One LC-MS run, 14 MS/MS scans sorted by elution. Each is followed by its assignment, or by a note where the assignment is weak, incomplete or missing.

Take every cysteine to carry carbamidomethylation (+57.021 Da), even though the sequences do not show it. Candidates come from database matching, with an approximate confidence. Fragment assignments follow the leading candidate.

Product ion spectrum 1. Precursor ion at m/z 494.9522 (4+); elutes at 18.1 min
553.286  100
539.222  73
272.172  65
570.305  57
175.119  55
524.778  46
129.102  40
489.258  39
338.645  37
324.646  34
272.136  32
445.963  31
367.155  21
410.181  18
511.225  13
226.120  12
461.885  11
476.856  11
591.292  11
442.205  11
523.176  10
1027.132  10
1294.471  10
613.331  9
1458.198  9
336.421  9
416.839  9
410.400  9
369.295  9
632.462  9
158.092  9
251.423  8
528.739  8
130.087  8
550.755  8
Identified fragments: y1 at 175.119, y6 at 570.305, y10++ at 489.258, y11++ at 524.778, y12++ at 553.286, b2 at 272.136, y1-NH3 at 158.092
Interpretation: RDS[Phospho]S[Phospho]EHGAGGHRPGGPSR
Conf.: fairly high, 90%
Monoisotopic mass: 1975.7800 Da
Matched intensity: 40%

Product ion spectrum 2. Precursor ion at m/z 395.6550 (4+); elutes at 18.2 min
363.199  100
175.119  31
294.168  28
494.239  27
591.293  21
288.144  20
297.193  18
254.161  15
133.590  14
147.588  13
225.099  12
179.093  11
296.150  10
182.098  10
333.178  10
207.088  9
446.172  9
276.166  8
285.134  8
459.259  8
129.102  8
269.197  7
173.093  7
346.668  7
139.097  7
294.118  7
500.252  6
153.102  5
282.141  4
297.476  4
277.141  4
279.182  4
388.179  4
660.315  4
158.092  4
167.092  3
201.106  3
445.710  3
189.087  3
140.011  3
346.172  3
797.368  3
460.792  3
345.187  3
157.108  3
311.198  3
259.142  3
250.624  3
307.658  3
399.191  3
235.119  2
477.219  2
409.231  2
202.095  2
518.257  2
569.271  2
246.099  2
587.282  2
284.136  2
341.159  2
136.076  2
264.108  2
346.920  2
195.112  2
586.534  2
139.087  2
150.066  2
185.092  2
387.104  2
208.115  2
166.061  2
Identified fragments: y1 at 175.119, y2 at 276.166, y3 at 363.199, y4 at 494.239, y5 at 591.293, y5++ at 296.150, b2 at 294.168, b2++ at 147.588, y1-H2O at 157.108, y1-NH3 at 158.092, y2-NH3 at 259.142, y3-H2O at 345.187, y3-NH3 at 346.172, y6-H3PO4 at 660.315, y7-H3PO4 at 797.368, y7-H3PO4++ at 399.191, b2-NH3 at 277.141, b3-H3PO4++ at 182.098, b4-H3PO4 at 500.252, b5-H3PO4 at 587.282, b7-H3PO4++ at 446.172, ST internal at 189.087, HS-H2O internal at 207.088, HS internal at 225.099
Interpretation: RHS[Phospho]HSHS[Phospho]PMSTR
Conf.: low, 50%
Other possibilities: RHSHS[Phospho]HS[Phospho]PMSTR [low, 50%]

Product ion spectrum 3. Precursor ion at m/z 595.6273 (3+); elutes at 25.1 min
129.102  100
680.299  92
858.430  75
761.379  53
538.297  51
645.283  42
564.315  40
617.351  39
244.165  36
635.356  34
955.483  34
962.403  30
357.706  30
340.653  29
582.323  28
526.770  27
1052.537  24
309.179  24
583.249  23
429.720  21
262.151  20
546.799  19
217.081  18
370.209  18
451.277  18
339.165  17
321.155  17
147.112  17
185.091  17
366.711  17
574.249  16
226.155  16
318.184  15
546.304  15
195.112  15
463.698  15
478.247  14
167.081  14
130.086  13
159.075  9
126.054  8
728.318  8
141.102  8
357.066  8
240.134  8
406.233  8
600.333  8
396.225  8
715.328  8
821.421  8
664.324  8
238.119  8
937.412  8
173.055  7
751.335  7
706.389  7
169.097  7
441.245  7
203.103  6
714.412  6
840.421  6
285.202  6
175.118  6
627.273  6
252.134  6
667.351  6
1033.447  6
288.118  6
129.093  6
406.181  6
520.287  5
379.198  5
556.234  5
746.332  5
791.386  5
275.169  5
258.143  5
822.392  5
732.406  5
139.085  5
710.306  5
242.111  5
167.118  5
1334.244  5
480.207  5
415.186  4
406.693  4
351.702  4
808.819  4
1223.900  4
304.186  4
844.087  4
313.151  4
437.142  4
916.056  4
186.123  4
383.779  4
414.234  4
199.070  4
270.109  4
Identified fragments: y1 at 175.118, y2 at 262.151, y6 at 664.324, y7 at 761.379, y8 at 858.430, y8++ at 429.720, y9 at 955.483, y9++ at 478.247, y10 at 1052.537, y10++ at 526.770, b2 at 285.202, y8-H2O at 840.421, b4-H3PO4 at 451.277, b6-H3PO4 at 635.356, b6-H2O at 715.328, b6-H3PO4++ at 318.184, b7-H3PO4 at 732.406, b7-H3PO4++ at 366.711, b7-H2O++ at 406.693, PSPP internal at 379.198
Interpretation: RKPS[Phospho]PSPPPPTATESR
Conf.: fairly high, 90%
Other possibilities: RKPSPS[Phospho]PPPPTATESR [very low, 10%]
Monoisotopic mass: 1783.8618 Da
Matched intensity: 27%

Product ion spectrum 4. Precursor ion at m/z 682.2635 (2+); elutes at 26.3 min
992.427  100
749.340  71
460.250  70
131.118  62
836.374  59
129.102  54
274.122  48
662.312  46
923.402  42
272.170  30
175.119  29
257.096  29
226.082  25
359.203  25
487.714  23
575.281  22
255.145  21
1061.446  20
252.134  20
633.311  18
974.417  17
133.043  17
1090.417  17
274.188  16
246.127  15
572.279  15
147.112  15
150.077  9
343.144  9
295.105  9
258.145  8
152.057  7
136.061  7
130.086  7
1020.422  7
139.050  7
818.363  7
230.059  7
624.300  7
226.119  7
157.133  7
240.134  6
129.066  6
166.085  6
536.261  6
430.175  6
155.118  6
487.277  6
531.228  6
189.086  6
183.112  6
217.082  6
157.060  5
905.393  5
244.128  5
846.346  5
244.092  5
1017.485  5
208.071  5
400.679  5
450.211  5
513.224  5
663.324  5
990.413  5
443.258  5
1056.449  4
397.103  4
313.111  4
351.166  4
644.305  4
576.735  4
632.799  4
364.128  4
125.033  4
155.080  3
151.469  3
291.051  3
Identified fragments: y1 at 175.119, y2 at 272.170, y3 at 359.203, y4 at 460.250, y5 at 575.281, y6 at 662.312, y7 at 749.340, y8 at 836.374, y9 at 923.402, y10 at 1090.417, b2 at 274.122, y2-NH3 at 255.145, y6-H2O at 644.305, y8-H2O at 818.363, y9-H2O at 905.393, y10-H3PO4 at 992.427, y11-H3PO4++ at 576.735, b3-H3PO4 at 343.144, b4-H3PO4 at 430.175, a2 at 246.127, TS internal at 189.086, DT internal at 217.082, immonium C(cam) at 133.043
Interpretation: LCS[Phospho]SSSSDTSPR
Conf.: high, 98%
Monoisotopic mass: 1362.5123 Da
Matched intensity: 55%

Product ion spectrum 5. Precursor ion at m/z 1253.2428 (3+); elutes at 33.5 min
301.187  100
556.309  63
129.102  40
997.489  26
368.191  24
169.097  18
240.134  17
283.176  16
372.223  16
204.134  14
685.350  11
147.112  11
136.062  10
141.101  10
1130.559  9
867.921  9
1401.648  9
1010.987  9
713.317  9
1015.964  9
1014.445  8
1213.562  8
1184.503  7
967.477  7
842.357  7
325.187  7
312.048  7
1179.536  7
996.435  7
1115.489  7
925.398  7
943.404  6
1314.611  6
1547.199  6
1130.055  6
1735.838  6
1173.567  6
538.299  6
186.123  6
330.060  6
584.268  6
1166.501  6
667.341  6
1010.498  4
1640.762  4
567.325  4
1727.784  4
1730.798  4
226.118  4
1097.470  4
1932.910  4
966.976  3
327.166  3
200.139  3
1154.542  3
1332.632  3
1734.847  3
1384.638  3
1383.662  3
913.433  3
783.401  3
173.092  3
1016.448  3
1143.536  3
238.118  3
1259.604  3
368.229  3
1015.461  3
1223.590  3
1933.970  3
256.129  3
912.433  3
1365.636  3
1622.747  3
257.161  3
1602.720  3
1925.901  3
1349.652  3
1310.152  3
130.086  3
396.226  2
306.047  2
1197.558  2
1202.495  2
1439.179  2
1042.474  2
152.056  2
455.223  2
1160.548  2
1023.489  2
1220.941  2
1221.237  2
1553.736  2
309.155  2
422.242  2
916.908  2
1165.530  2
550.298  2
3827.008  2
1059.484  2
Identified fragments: y1 at 147.112, y2 at 204.134, y3 at 301.187, y4 at 372.223, y6 at 556.309, y7 at 685.350, y10 at 997.489, y17++ at 916.908, y19++ at 1015.964, y20++ at 1059.484, b2 at 200.139, b4 at 368.229, b6 at 567.325, b8 at 783.401, b9 at 912.433, b12 at 1213.562, b13 at 1314.611, b14 at 1401.648, b17 at 1640.762, b18 at 1727.784, b20 at 1925.901, y1-H2O at 129.102, y1-NH3 at 130.086, y2-H2O at 186.123, y3-H2O at 283.176, y6-H2O at 538.299, y7-H2O at 667.341, y17-H3PO4 at 1734.847, y17-H3PO4++ at 867.921, y19-H3PO4 at 1932.910, y19-H3PO4++ at 966.976, y20-H3PO4++ at 1010.498, y23-H3PO4++ at 1130.055, y24-H3PO4++ at 1173.567, y26-H3PO4++ at 1259.604, y27-H3PO4++ at 1310.152, y29-H3PO4++ at 1439.179, y31-H3PO4++ at 1547.199, y35-H3PO4++ at 1730.798, b5-NH3 at 422.242, b6-NH3 at 550.298, b14-NH3 at 1384.638, b17-H2O at 1622.747, PA-CO internal at 141.101, PA internal at 169.097, TA internal at 173.092, PQ internal at 226.118, SPA-H2O internal at 238.118, PAA internal at 240.134, SPA internal at 256.129, TPQ-H2O internal at 309.155, TPQ internal at 327.166, PAAQ internal at 368.191, PAAQS internal at 455.223, PAAQSE internal at 584.268, y19-H3PO4++ iso1 at 967.477, y23-H3PO4++ iso1 at 1130.559, y17-H3PO4 iso1 at 1735.838
Interpretation: AKPAAQSEEETATSPAASPTPQSAERS[Phospho]PSQEPSAPGK
Conf.: medium, 75%
Other possibilities: AKPAAQSEEETATSPAASPTPQS[Phospho]AERSPSQEPSAPGK [very low, 25%]

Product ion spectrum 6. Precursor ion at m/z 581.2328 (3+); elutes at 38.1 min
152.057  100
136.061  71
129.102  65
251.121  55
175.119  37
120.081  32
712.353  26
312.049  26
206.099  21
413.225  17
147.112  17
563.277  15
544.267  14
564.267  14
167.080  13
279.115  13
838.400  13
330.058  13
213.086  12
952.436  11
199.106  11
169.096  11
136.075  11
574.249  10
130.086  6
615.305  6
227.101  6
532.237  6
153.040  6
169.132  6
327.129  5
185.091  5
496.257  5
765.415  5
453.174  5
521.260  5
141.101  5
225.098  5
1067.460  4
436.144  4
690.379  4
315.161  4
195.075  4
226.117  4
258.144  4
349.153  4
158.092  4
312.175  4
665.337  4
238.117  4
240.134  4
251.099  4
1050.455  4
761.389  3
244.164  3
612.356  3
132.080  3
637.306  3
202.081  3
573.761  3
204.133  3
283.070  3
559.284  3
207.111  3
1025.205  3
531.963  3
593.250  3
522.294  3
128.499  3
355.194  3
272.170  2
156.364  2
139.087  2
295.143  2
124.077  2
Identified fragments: y1 at 175.119, y2 at 312.175, y3 at 413.225, y4 at 544.267, y5 at 615.305, y6 at 712.353, b2 at 279.115, y1-NH3 at 158.092, y8-H3PO4 at 838.400, y9-H3PO4 at 952.436, y10-H3PO4 at 1067.460, a2 at 251.121, NPD internal at 327.129, immonium F at 120.081
Interpretation: MFSNPDNGS[Phospho]PAMTHR
Conf.: high, 99%
Monoisotopic mass: 1740.6749 Da
Matched intensity: 29%

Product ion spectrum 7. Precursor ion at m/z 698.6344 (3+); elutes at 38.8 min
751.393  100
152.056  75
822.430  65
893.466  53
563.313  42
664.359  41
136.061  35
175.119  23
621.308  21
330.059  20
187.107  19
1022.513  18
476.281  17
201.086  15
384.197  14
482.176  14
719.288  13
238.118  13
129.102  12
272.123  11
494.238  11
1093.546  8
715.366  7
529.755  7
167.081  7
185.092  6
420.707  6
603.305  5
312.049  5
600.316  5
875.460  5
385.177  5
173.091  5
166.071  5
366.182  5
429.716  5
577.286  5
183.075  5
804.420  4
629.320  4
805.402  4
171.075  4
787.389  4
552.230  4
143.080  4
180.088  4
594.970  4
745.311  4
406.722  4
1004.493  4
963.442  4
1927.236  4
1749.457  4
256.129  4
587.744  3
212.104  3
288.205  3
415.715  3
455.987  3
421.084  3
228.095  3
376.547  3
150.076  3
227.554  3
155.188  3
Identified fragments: y1 at 175.119, y2 at 288.205, y4 at 476.281, y5 at 563.313, y6 at 664.359, y7 at 751.393, y8 at 822.430, y9 at 893.466, y10 at 1022.513, y11 at 1093.546, b4 at 482.176, y8-H2O at 804.420, y8-NH3 at 805.402, y9-H2O at 875.460, y10-H2O at 1004.493, b3-H3PO4 at 228.095, b4-H3PO4 at 384.197, b7-H3PO4 at 719.288, b11-H3PO4++ at 552.230, b12-H3PO4++ at 587.744, AA internal at 143.080, PS-H2O internal at 167.081, AE-CO internal at 173.091, AE-H2O internal at 183.075, PS internal at 185.092, AE internal at 201.086, PSA-H2O internal at 238.118, PSA internal at 256.129, AEA internal at 272.123
Interpretation: GTS[Phospho]RPGT[Phospho]PSAEAASTSSTLR
Conf.: low, 55%
Other possibilities: GT[Phospho]SRPGT[Phospho]PSAEAASTSSTLR [low, 40%]

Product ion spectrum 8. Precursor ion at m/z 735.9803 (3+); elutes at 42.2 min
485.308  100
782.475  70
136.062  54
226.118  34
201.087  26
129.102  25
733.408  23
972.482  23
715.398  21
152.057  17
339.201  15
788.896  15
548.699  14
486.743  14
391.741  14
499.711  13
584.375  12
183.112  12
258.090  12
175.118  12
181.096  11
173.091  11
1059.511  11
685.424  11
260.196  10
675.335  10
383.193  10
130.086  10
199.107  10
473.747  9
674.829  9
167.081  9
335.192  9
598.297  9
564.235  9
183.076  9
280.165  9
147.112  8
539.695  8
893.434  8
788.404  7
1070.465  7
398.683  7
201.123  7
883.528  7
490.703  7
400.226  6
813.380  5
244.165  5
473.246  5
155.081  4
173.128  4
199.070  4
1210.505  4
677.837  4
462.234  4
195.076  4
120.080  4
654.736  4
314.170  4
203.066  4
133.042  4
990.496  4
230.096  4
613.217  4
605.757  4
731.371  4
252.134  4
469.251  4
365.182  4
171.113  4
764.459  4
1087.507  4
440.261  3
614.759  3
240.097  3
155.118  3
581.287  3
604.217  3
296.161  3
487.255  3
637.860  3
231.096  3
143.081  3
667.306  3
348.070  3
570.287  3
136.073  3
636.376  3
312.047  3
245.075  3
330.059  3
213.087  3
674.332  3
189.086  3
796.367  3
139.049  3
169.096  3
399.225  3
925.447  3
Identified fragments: y1 at 147.112, y2 at 260.196, y4 at 485.308, y5 at 584.375, y6 at 685.424, y7 at 782.475, y7++ at 391.741, y8 at 883.528, b3 at 400.226, y1-H2O at 129.102, y1-NH3 at 130.086, y7-H2O at 764.459, b4-H3PO4 at 469.251, b5-H3PO4 at 598.297, b9-H3PO4++ at 548.699, b10-H3PO4++ at 613.217, PQL internal at 339.201, TPTV internal at 399.225
Interpretation: KRDS[Phospho]ESES[Phospho]DETPTVPQLK
Conf.: low, 45%
Other possibilities: KRDSES[Phospho]ES[Phospho]DETPTVPQLK [very low, 35%]; KRDS[Phospho]ES[Phospho]ESDETPTVPQLK [very low, 20%]

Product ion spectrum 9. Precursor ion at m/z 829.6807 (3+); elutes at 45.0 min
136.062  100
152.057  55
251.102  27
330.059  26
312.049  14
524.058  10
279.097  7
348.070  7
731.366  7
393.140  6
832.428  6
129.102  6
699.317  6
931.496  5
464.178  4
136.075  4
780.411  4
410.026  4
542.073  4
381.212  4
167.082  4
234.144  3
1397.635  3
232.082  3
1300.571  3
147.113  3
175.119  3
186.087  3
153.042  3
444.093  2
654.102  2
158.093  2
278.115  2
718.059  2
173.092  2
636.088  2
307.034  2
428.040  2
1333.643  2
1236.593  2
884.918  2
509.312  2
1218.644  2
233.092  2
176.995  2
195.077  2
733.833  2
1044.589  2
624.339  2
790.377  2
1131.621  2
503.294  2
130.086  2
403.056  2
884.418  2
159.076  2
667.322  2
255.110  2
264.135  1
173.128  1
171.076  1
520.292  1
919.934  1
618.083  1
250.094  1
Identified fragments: y1 at 147.113, y2 at 234.144, y3 at 381.212, y4 at 509.312, y5 at 624.339, y11 at 1300.571, y12 at 1397.635, y12++ at 699.317, b2 at 279.097, b3 at 393.140, b4 at 464.178, y1-H2O at 129.102, y1-NH3 at 130.086, y12-CH4SO++ at 667.322, y13-H3PO4++ at 733.833, y14-H3PO4++ at 790.377, y16-H3PO4++ at 884.418, y17-H3PO4++ at 919.934, a2 at 251.102, immonium Y at 136.075, y16-H3PO4++ iso1 at 884.918
Interpretation: DYNASASTIS[Phospho]PPSSM[Oxidation]EEDKFSK
Conf.: high, 98%
Monoisotopic mass: 2486.0196 Da
Matched intensity: 23%

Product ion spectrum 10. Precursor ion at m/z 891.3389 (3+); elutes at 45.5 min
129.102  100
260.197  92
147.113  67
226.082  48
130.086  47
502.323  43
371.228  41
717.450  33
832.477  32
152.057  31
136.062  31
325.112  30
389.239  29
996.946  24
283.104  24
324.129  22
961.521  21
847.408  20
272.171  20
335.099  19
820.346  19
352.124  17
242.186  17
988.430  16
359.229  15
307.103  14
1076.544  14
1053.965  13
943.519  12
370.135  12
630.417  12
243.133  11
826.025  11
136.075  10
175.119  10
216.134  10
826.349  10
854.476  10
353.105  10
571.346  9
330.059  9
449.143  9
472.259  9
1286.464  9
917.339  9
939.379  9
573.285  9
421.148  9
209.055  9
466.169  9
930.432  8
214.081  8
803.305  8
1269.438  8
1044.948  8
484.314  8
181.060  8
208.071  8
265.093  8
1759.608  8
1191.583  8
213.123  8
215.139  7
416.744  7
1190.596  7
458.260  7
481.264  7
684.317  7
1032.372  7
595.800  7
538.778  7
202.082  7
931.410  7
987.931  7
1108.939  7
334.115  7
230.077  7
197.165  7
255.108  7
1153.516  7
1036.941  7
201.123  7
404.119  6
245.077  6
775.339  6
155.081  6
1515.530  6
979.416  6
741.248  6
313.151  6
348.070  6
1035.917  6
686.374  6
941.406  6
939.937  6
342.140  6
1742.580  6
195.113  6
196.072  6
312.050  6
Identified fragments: y1 at 147.113, y2 at 260.197, y3 at 389.239, y4 at 502.323, y5 at 630.417, y6 at 717.450, y6++ at 359.229, y7 at 832.477, y7++ at 416.744, y8 at 961.521, y8++ at 481.264, y9 at 1076.544, y9++ at 538.778, y10 at 1190.596, y10++ at 595.800, b2 at 226.082, b3 at 283.104, b4 at 370.135, y1-H2O at 129.102, y1-NH3 at 130.086, y2-H2O at 242.186, y3-H2O at 371.228, y4-H2O at 484.314, y8-H2O++ at 472.259, y14-H3PO4++ at 847.408, b2-H2O at 208.071, b2-NH3 at 209.055, b3-H2O at 265.093, b4-H2O at 352.124, b4-NH3 at 353.105, b5-H2O at 466.169, a3 at 255.108, a4 at 342.140, SN internal at 202.082, IE-CO internal at 215.139, SK internal at 216.134, ND internal at 230.077, IE internal at 243.133, DE internal at 245.077, SKIE internal at 458.260, immonium Y at 136.075
Interpretation: [Gln->pyro-Glu]-QNGSNDS[Phospho]DRYS[Phospho]DNDEDSKIELK
Conf.: fairly high, 85%
Monoisotopic mass: 2670.9960 Da
Matched intensity: 59%

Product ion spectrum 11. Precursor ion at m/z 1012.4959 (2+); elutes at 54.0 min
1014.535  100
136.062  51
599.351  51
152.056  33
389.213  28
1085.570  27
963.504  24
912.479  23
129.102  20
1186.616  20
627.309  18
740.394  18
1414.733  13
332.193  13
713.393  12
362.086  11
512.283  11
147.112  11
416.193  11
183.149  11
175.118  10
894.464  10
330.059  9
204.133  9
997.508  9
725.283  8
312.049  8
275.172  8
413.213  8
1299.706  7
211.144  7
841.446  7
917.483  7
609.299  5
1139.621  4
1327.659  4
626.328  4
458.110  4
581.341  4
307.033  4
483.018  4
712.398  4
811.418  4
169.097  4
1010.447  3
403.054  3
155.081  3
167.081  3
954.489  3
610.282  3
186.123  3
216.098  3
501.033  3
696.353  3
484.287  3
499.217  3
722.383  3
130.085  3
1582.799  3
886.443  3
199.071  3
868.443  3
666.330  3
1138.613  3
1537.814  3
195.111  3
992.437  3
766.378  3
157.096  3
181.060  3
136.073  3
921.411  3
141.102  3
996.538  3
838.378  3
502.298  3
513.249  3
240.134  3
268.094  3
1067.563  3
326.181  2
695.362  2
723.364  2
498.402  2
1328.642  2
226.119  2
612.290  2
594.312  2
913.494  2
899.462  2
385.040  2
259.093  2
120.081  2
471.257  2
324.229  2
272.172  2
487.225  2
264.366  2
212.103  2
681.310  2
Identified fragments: y1 at 147.112, y2 at 204.133, y3 at 275.172, y4 at 332.193, y5 at 389.213, y6 at 502.298, y7 at 599.351, y8 at 713.393, y10 at 917.483, y11 at 1014.535, y12 at 1085.570, y13 at 1186.616, y14 at 1299.706, y15 at 1414.733, b6 at 725.283, b7 at 838.378, b9 at 1010.447, y1-H2O at 129.102, y1-NH3 at 130.085, y2-H2O at 186.123, y11-NH3 at 997.508, y19-H3PO4++ at 899.462, b3-H2O at 326.181, b4-H3PO4 at 413.213, b5-H3PO4 at 512.283, b6-H3PO4 at 627.309, b7-H3PO4 at 740.394, b8-H3PO4 at 841.446, b8-H2O at 921.411, b9-H3PO4 at 912.479, b9-H2O at 992.437, b13-H3PO4 at 1327.659, b15-H3PO4 at 1537.814, precursor-H3PO4++ at 963.504, AP-CO internal at 141.102, PG internal at 155.081, AP internal at 169.097, PL-CO internal at 183.149, PL internal at 211.144, NP internal at 212.103, SQ internal at 216.098, APG internal at 226.119, PGFN internal at 416.193, PGFNP internal at 513.249, PGFNPL internal at 626.328, immonium F at 120.081
Interpretation: KSQS[Phospho]VDITAPGFNPLGGAGK
Conf.: low, 60%
Other possibilities: KS[Phospho]QSVDITAPGFNPLGGAGK [low, 40%]

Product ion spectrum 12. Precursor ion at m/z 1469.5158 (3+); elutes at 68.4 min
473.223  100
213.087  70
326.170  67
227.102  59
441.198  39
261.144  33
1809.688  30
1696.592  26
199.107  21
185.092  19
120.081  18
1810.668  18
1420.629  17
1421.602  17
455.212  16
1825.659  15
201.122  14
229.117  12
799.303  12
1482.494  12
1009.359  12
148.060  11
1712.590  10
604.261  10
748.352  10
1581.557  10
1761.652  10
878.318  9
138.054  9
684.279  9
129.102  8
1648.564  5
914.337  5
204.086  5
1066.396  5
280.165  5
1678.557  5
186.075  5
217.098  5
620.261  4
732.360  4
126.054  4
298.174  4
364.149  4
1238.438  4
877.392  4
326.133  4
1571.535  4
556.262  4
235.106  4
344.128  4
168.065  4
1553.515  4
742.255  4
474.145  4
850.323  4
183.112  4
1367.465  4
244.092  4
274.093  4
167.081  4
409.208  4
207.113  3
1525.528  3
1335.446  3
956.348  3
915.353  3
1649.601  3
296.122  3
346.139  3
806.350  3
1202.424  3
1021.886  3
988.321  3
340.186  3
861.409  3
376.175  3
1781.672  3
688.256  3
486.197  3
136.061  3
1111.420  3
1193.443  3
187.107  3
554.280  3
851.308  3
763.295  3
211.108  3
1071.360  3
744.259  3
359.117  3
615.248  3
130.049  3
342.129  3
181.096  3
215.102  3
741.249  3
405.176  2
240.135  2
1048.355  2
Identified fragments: y1 at 148.060, y2 at 261.144, y3 at 376.175, y4 at 473.223, y5 at 620.261, y6 at 748.352, y7 at 877.392, b2 at 235.106, b3 at 364.149, b6 at 741.249, b7 at 878.318, b8 at 1009.359, b9 at 1066.396, b11 at 1238.438, b12 at 1367.465, b13 at 1482.494, b14 at 1581.557, b15 at 1696.592, b16 at 1809.688, y1-H2O at 130.049, y4-H2O at 455.212, y5-CH4SO at 556.262, y14-H3PO4++ at 851.308, b2-H2O at 217.098, b3-H2O at 346.139, b9-H2O at 1048.355, b15-H2O at 1678.557, a2 at 207.113, a7 at 850.323, a16 at 1781.672, DGA internal at 244.092, DLP internal at 326.170, LPE internal at 340.186, GGDE internal at 359.117, EKM[Oxidation] internal at 405.176, PEVD internal at 441.198, immonium F at 120.081
Interpretation: FSEMMDHMGGDEDVDLPEVDGADDDS[Phospho]QDS[Phospho]DDEKM[Oxidation]PDLE
Conf.: high, 99%
Monoisotopic mass: 4405.5253 Da
Matched intensity: 49%

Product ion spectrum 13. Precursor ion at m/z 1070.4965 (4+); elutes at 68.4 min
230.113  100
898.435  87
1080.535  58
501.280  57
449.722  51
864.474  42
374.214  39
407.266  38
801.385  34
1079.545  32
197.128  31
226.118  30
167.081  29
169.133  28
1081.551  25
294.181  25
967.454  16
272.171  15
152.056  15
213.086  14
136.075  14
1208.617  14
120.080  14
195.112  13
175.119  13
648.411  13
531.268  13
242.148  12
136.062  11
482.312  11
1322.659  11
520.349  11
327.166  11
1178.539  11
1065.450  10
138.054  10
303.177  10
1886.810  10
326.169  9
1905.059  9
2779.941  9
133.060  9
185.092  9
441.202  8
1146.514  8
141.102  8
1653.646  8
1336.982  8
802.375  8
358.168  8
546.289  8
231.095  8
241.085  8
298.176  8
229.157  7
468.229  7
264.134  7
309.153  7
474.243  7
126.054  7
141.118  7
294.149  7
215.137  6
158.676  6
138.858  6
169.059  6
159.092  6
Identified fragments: y1 at 175.119, y3 at 303.177, y4 at 374.214, y8 at 801.385, y9 at 898.435, y9++ at 449.722, y10-H3PO4 at 967.454, y11-H3PO4 at 1080.535, y17-H3PO4++ at 864.474, GPA internal at 226.118, PPV internal at 294.181, PPN internal at 309.153, EPV internal at 326.169, PPVL internal at 407.266, PPVLI internal at 520.349, PPVLIQ internal at 648.411
Interpretation: EASS[Phospho]PPTHIQLQEEM[Oxidation]EPVEGPAPPVLIQLS[Phospho]PPNTDAGAR
Conf.: low, 45%
Other possibilities: EAS[Phospho]SPPTHIQLQEEM[Oxidation]EPVEGPAPPVLIQLS[Phospho]PPNTDAGAR [very low, 10%]

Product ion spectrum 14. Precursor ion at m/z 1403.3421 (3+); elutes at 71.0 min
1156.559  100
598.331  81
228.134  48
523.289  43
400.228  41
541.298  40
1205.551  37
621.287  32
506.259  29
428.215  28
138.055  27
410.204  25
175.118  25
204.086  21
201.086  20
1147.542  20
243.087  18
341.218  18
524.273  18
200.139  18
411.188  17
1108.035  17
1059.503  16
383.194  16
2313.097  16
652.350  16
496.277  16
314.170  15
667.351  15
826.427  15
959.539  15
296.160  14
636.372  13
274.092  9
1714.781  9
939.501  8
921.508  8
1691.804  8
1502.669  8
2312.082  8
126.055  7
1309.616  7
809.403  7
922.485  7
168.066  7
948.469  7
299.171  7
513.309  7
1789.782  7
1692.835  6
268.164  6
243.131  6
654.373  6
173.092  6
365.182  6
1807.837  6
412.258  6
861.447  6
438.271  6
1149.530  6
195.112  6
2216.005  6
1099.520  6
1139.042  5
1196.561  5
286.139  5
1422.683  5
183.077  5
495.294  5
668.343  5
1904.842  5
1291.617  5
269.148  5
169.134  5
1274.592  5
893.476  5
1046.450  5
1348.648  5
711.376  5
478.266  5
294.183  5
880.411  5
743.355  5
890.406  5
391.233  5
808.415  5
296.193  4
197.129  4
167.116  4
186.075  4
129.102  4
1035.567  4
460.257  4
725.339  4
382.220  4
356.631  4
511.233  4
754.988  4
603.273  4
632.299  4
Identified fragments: y1 at 175.118, y3 at 400.228, y5 at 598.331, y9 at 1046.450, y13 at 1502.669, y15 at 1789.782, y16 at 1904.842, y19 at 2216.005, y21++ at 1205.551, y31++ at 1691.804, b2 at 201.086, b3 at 314.170, b4 at 428.215, b5 at 541.298, b6 at 654.373, b8 at 826.427, b9 at 939.501, y3-H2O at 382.220, y6-H3PO4 at 667.351, y8-H3PO4 at 861.447, y9-H3PO4 at 948.469, y12-H3PO4 at 1291.617, y19-H3PO4++ at 1059.503, y20-H3PO4++ at 1108.035, y21-H3PO4 at 2312.082, y21-H3PO4++ at 1156.559, y21-H2O++ at 1196.561, y25-H3PO4++ at 1348.648, b2-H2O at 183.077, b3-H2O at 296.160, b4-H2O at 410.204, b4-NH3 at 411.188, b5-H2O at 523.289, b5-NH3 at 524.273, b6-H2O at 636.372, b8-H2O at 808.415, b8-NH3 at 809.403, b9-H2O at 921.508, b9-NH3 at 922.485, a2 at 173.092, PP-CO internal at 167.116, PV-CO internal at 169.134, PP internal at 195.112, PV internal at 197.129, LN-CO internal at 200.139, LN internal at 228.134, IGD internal at 286.139, PVP internal at 294.183, ALN internal at 299.171, LNI internal at 341.218, PVPP internal at 391.233, PPPVD internal at 506.259, PPPVDD internal at 621.287, y21-H3PO4 iso1 at 2313.097
Interpretation: EALNIIGDISTSTVSTPVPPPVDDTWLQNTSGHS[Phospho]PTPQR
Conf.: fairly high, 90%
Other possibilities: EALNIIGDISTSTVSTPVPPPVDDTWLQNTS[Phospho]GHSPTPQR [very low, 5%]
Monoisotopic mass: 4207.0111 Da
Matched intensity: 72%

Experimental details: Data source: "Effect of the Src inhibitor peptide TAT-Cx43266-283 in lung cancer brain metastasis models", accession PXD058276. Sample organism: Mus musculus. Lysis in 8 M urea/HEPES with phosphatase inhibitors, reduction with DTT, alkylation with iodoacetamide, immobilized trypsin digestion, AssayMAP Bravo desalting and TiO2 phosphopeptide enrichment; LC-MS/MS on a Q Exactive. Conditions of this sample: extract: phosphopeptides (titanium dioxide enrichment). The proteins had been digested by trypsin. Instrument used: Q Exactive.